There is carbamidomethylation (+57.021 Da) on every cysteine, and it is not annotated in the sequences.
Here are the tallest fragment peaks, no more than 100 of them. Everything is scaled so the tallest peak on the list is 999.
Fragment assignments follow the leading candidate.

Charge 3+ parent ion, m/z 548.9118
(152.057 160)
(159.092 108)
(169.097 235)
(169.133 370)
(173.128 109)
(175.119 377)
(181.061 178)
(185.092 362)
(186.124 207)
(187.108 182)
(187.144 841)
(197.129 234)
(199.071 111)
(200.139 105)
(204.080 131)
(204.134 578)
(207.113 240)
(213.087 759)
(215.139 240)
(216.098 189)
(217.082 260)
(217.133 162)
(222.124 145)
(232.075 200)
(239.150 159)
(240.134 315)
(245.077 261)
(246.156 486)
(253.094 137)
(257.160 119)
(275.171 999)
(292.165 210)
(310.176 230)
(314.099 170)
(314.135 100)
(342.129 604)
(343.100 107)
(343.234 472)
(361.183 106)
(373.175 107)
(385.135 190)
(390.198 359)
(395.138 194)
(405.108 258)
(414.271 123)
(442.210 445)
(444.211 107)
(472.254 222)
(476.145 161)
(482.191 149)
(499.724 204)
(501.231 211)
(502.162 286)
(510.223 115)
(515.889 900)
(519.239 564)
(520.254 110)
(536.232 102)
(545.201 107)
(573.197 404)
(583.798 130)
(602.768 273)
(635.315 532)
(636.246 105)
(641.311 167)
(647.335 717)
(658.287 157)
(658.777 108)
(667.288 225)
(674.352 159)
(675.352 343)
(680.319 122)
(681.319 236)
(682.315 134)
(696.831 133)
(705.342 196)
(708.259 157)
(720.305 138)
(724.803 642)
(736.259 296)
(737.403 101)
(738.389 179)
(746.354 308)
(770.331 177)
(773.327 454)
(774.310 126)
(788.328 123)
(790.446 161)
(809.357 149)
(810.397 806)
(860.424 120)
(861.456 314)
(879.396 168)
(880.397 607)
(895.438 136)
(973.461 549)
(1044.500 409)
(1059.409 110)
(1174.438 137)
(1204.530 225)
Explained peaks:
204.134 y_2
275.171 y_3
390.198 y_4
519.239 y_5
647.335 y_6
810.397 y_7
973.461 y_8
1044.500 y_9
1204.530 y_10
602.768 y_10 2+
667.288 y_11 2+
724.803 y_12 2+
773.327 y_13 2+
515.889 y_13 3+
197.129 b_2
186.124 y_2-H2O
187.108 y_2-NH3
257.160 y_3-H2O
373.175 y_4-NH3
501.231 y_5-H2O
658.287 y_11-H2O 2+
658.777 y_11-NH3 2+
169.133 a_2
342.129 PDE internal
395.138 CAY internal
405.108 DEC internal
444.211 KEDA internal
476.145 DECA internal
502.162 PDEC internal
536.232 YKED internal
573.197 PDECA internal
736.259 PDECAY internal
Assignment: VPDECAYYKEDAGK
Estimated probability: 0.99
PTMs: only the fixed ones; Elemental formula: C71H105N17O26S; Matched intensity: 44%; Backbone bonds with an ion: 12 of 13; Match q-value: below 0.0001; Protein match: FAD dependent oxidoreductase/aminomethyl transferase (SPO3396, Q5LN16); Position in protein: 253-266; Order not fixed by the main ion series: G13-K14

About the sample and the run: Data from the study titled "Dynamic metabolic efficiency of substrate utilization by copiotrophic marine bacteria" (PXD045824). Species listed for the study: Alteromonas macleodii and Ruegeria pomeroyi DSS-3. Experimental condition: strain: DSS-3; material: cells; medium: glucose + acetate. Peptides were produced with trypsin as the protease. The mass spectrometer was Orbitrap Fusion.